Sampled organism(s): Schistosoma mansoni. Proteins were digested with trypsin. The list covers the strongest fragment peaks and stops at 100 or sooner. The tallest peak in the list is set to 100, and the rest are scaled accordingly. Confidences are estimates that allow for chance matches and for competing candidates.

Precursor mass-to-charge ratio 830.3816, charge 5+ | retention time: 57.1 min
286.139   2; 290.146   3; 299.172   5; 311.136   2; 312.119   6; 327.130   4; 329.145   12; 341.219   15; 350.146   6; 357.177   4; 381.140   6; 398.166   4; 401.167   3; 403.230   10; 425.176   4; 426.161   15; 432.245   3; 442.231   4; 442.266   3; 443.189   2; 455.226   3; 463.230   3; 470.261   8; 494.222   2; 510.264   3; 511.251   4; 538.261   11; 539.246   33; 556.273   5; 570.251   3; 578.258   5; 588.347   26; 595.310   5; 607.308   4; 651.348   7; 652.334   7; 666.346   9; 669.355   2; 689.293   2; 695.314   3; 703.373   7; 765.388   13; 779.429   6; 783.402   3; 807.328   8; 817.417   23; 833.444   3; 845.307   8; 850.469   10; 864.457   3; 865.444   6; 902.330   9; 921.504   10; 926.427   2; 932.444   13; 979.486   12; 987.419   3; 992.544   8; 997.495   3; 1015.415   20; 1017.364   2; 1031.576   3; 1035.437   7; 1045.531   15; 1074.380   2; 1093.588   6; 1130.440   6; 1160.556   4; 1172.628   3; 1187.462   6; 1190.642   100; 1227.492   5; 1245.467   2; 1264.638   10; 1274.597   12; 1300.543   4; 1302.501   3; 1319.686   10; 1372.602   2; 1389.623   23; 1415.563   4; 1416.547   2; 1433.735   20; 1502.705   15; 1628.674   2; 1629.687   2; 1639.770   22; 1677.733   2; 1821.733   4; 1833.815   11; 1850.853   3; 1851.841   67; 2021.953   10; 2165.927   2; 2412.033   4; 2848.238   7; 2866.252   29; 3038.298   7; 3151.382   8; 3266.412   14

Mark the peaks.
DLG internal	286.139
y2	290.146
ANL internal	299.172
b3-H2O	311.136
b3-NH3	312.119
DPN internal	327.130
b3	329.145
NLL internal	341.219
PDH internal	350.146
DLGD internal	401.167
y3	403.230
b4-H2O	425.176
b4-NH3	426.161
LNVD internal	442.231
b4	443.189
PNDK internal	455.226
IPDH internal	463.230
b5-H2O	538.261
b5-NH3	539.246
b5	556.273
PNDKD internal	570.251
PDHID internal	578.258
y5	588.347
b6-H2O	651.348
b6-NH3	652.334
b6	669.355
y12++	695.314
y6	703.373
b7-H2O	765.388
b7	783.402
y7	817.417
b8-H2O	864.457
b8-NH3	865.444
y8	932.444
b9-H2O	979.486
b9	997.495
y9	1045.531
y10	1160.556
y11	1274.597
y12-NH3	1372.602
y12	1389.623
y13	1502.705
y14	1639.770
y18	2021.953
b20-H2O	2165.927
y21	2412.033
y25-H2O	2848.238
y25	2866.252
y27	3038.298
y28	3151.382
y29	3266.412

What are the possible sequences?
QEANLLNVDLGDPNDKDC(+57.02)DGIPDHIDNDLDNDGKIDR
Assignment confidence: 99%